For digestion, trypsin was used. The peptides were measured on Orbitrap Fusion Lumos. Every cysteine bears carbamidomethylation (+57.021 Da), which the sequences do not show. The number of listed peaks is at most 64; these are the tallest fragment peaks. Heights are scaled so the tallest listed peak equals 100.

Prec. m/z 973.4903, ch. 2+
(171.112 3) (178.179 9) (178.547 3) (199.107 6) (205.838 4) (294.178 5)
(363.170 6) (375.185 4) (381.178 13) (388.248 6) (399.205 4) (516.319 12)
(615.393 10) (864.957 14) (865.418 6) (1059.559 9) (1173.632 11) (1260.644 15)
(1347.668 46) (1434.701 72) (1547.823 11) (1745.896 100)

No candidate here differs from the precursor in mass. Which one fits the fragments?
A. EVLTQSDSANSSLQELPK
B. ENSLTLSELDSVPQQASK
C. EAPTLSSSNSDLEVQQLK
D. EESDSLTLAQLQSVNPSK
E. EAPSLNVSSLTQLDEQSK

Answer: C
Matched b and y ions per candidate: 1 for A, 0 for B, 9 for C, 0 for D and 1 for E.

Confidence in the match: firm, 99%
Peaks accounted for:
| m/z | ion |
|---|---|
| 171.112 | int. PT-CO |
| 199.107 | int. PT |
| 375.185 | int. LSSS |
| 381.178 | b4-H2O |
| 388.248 | y3 |
| 516.319 | y4 |
| 615.393 | y5 |
| 1059.559 | y9 |
| 1173.632 | y10 |
| 1260.644 | y11 |
| 1347.668 | y12 |
| 1434.701 | y13 |
| 1745.896 | y16 |